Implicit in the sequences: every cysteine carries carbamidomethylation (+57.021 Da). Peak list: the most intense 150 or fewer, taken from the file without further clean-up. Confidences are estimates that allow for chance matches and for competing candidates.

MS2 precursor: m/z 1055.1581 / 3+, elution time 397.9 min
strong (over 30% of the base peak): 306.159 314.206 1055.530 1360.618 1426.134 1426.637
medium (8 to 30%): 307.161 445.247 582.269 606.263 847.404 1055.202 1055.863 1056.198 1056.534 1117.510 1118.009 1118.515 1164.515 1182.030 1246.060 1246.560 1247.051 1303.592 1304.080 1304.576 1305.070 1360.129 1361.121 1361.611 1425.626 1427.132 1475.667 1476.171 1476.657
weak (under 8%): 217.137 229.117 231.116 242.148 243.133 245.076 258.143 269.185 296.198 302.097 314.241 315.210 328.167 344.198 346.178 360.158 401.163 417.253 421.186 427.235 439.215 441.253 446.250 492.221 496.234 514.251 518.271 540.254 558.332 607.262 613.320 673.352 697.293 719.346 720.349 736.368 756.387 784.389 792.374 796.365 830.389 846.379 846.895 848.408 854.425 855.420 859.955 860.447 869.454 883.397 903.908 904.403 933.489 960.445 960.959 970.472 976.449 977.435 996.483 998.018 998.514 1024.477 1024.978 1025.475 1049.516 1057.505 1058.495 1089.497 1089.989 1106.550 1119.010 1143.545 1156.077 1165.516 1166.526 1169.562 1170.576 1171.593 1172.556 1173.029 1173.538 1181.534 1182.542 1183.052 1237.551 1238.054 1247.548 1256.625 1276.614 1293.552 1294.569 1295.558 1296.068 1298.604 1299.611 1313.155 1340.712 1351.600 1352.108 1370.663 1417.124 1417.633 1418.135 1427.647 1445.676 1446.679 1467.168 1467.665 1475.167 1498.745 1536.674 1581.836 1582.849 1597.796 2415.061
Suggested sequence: TLVMLDEQGEQLDRIEEGMEQINADMR
ID confidence: near certain
Alternatives: none
Formula: C129H215N37O49S3
Monoisotopic mass: 3162.4631 Da
Error: -3.4 ppm
Cleavages seen: 19 of 26
Measured neutral mass: 3162.452 Da
Stretches of unproven order: T1-L2, G9-E10, D13-E16, G18-M19, M26-R27
Fragment ions:
| m/z | ion |
|---|---|
| 306.159 | y2 |
| 314.206 | b3 |
| 1118.009 | y19 2+ isotope |
| 1246.560 | y21 2+ isotope |
| 1117.510 | y19 2+ |
| 1247.051 | y21 2+ 2nd isotope |
| 445.247 | b4 |
| 847.404 | y7 |
| 1360.129 | y23 2+ |
| 1118.515 | y19 2+ 2nd isotope |
| 1425.626 | y24 2+ |
| 1164.515 | y10 |
| 1182.030 | y20 2+ isotope |
| 1246.060 | y21 2+ |
| 307.161 | y2 isotope |
| 606.263 | y5 |
| 231.116 | int. VM |
| 1165.516 | y10 isotope |
| 315.210 | b3 isotope |
| 976.449 | y8 |
| 1119.010 | y19 2+ 3rd isotope |
| 719.346 | y6 |
| 421.186 | y3 |
| 1024.978 | y17 2+ isotope |
| 1024.477 | y17 2+ |
| 1293.552 | y11 |
| 903.908 | y15 2+ |
| 1237.551 | y21-NH3 2+ |
| 1173.029 | y20-NH3 2+ |
| 1238.054 | y21-NH3 2+ isotope |
| 1173.538 | y20-NH3 2+ isotope |
| 1417.633 | y24-NH3 2+ isotope |
| 904.403 | y15 2+ isotope |
| 1181.534 | y20 2+ |
| 1475.167 | y25 2+ |
| 427.235 | b4-H2O |
| 960.445 | y16 2+ |
| 360.158 | int. MLD |
| 848.408 | y7 isotope |
| 1025.475 | y17 2+ 2nd isotope |
| 1352.108 | y23-NH3 2+ isotope |
| 1417.124 | y24-NH3 2+ |
| 607.262 | y5 isotope |
| 1418.135 | y24-NH3 2+ 2nd isotope |
| 296.198 | b3-H2O |
| 1166.526 | y10 2nd isotope |
| 558.332 | b5 |
| 673.352 | b6 |
| 720.349 | y6 isotope |
| 1247.548 | y21 2+ 3rd isotope |
| 492.221 | y4 |
| 446.250 | b4 isotope |
| 229.117 | int. LD |
| 243.133 | int. IE |
| 830.389 | y7-NH3 |
| 417.253 | a4 |
| 344.198 | int. LVM |
| 784.389 | b7-H2O |
| 242.148 | int. QL |
| 1351.600 | y23-NH3 2+ |
| 245.076 | int. DE |

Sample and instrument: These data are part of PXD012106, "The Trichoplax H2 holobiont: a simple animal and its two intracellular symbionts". The biological source of the sample is Trichoplax sp. H2. Metaproteomics of whole Trichoplax H2 animals hosting two intracellular bacterial symbionts. Pooled samples of 10 or 30 individuals were analysed to characterise symbiont physiology. No experimental contrast between conditions is designed. Enzymatic digestion was performed using trypsin. The spectra come from Q Exactive, and fragmentation was by HCD.